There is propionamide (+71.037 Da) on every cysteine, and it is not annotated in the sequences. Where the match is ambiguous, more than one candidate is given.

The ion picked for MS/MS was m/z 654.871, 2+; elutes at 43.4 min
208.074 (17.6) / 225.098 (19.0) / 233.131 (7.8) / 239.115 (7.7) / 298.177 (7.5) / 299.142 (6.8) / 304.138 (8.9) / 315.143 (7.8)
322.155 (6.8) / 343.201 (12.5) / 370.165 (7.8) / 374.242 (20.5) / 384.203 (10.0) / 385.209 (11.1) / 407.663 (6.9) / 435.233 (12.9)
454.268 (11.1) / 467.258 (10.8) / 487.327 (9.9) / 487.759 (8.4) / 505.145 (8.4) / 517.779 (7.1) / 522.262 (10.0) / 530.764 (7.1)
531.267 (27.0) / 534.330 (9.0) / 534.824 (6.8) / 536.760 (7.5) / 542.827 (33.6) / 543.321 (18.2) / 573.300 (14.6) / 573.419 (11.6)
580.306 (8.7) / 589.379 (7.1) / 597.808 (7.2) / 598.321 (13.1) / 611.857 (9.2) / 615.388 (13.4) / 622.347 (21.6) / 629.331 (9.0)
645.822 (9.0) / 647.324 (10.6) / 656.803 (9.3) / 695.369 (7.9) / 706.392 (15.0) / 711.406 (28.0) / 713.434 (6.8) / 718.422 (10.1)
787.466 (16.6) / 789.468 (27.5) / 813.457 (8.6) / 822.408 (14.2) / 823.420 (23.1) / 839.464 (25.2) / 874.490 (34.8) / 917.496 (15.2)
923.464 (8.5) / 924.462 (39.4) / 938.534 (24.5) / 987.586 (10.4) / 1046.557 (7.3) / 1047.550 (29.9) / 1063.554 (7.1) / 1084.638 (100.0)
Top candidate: SHPLSATQIQVK (prob. 99%)
Modified residues: none; Formula: C57H97N17O18; Share of listed intensity explained: 40%; Bonds covered: 8 of 11; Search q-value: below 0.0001; Protein match: Spectrin alpha chain, non-erythrocytic 1 (SPTAN1, Q13813); Organism: Homo sapiens; Neutral mass: 1307.727 Da; Cleavage: one end was not made by the enzyme
Assigned peaks: y3 (374.242) | y4 (487.327) | y5 (615.388) | y7 (787.466) | y8 (874.490) | y9 (987.586) | y10 (1084.638) | y10++ (542.827) | b2 (225.098) | b3 (322.155) | b4 (435.233) | b5 (522.262) | b8 (822.408) | b10 (1063.554) | b3-H2O (304.138) | b9-H2O (917.496) | b11-NH3++ (573.300) | PLS internal (298.177) | TQI internal (343.201) | PLSATQ internal (598.321)

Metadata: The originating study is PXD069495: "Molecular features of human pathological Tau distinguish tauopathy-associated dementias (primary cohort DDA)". Organism: Homo sapiens. Conditions of this sample: material: cerebral cortex; clinical group: Alzheimer disease; extract: sarkosyl-insoluble fraction. Cleaved with trypsin. MS used: timsTOF Pro.